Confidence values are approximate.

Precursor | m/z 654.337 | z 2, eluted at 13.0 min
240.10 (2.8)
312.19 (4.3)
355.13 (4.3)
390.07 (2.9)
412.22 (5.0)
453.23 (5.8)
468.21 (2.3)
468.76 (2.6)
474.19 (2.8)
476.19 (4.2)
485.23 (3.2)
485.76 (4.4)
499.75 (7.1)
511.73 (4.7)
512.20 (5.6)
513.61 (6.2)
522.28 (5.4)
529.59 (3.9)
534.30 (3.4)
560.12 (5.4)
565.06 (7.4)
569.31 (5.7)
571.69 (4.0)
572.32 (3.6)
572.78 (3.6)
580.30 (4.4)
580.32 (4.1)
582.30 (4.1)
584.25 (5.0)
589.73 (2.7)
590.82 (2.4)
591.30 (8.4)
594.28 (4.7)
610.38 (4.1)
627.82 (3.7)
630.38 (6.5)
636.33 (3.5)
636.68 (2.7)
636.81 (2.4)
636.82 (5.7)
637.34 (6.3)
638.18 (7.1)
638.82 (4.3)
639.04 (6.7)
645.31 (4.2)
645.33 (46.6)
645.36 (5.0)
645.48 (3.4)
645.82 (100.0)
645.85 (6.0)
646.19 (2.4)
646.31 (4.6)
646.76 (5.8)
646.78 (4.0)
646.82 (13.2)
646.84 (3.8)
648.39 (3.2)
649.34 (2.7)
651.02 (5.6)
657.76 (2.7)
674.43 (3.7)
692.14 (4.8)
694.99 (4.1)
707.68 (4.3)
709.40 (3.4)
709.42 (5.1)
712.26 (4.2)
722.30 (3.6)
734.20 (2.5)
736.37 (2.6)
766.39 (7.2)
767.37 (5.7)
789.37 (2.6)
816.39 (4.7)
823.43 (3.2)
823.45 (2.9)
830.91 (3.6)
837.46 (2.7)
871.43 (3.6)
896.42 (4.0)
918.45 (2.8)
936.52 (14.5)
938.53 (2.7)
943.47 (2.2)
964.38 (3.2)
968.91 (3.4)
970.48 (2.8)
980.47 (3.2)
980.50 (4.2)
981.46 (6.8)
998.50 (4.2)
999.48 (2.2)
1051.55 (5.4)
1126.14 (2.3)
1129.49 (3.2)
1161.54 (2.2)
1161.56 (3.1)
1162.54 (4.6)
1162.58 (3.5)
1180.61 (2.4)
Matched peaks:
b2-NH3: 240.10
b3-NH3: 355.13
y6^2: 412.22
b4-NH3: 468.21
y7^2: 468.76
b4: 485.23
b8^2: 499.75
y4-H2O: 534.30
b9-NH3^2: 572.78
p-H2O^2: 645.33
p-NH3^2: 645.82
y6: 823.43
y7: 936.52
b8-H2O: 980.47
b8-NH3: 981.46
b8: 998.50
y8: 1051.55
b9: 1161.56
y9-NH3: 1162.58
Peptide call: QQDLDRELYK
Confidence: near certain, 99%
PTMs: none | Share of listed intensity explained: 39% | Cleavages seen: 5 of 9 | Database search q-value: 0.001 | Protein: ATP synthase peripheral stalk subunit F6, mitochondrial (Atp5pf, P97450) | Position in protein: 68-77 | Order not fixed by the main ion series: D5-L8

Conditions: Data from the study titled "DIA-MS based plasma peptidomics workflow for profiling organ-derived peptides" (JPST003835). Source species: Mus musculus. Experimental condition: material: liver; extract: endogenous peptide extract. Enzyme: none (no digestion step). Instrument | timsTOF HT.